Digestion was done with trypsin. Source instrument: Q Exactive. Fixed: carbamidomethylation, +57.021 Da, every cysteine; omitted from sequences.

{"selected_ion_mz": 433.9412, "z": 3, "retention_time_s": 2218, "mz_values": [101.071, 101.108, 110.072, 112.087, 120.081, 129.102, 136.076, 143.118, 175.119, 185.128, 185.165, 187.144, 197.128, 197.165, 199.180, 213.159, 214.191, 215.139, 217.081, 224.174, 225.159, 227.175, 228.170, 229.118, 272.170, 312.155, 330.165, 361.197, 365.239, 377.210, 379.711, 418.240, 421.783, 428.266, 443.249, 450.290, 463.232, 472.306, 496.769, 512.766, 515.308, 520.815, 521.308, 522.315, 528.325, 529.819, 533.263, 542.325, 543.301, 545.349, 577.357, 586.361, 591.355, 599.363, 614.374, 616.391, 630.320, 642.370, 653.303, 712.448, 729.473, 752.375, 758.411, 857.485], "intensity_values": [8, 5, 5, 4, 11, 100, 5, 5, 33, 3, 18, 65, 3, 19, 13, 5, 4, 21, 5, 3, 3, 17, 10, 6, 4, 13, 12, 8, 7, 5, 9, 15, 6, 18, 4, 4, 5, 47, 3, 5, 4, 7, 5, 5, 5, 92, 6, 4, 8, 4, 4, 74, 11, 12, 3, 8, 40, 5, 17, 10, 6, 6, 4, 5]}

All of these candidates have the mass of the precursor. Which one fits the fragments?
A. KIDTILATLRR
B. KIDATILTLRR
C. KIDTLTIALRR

Candidate A: KIDTILATLRR.

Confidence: very strong, 99%
Ion assignments: a1 (101.108) | Imm-R-17 (112.087) | y1 (175.119) | internal-LA (185.128) | internal-IL-28 (199.180) | a2 (214.191) | internal-DT (217.081) | b2-18 (224.174) | b2-17 (225.159) | internal-IL (227.175) | internal-ID (229.118) | internal-IDT-18 (312.155) | internal-IDT (330.165) | y6(2+) (365.239) | y7(2+) (421.783) | parent-17(3+) (428.266) | internal-IDTI (443.249) | y8(2+) (472.306) | y9-18(2+) (520.815) | y9-17(2+) (521.308) | y4-17 (528.325) | y9(2+) (529.819) | y4 (545.349) | y10-18(2+) (577.357) | y10(2+) (586.361) | y5-17 (599.363) | y5 (616.391) | y6-17 (712.448) | y6 (729.473)
Likely co-fragmented peptide: TLILVKPDGVSR (3+, m/z 433.27): b2 (215.139) | y4 (418.240) | y5 (533.263) | y6 (630.320) | y7 (758.411) | y8 (857.485)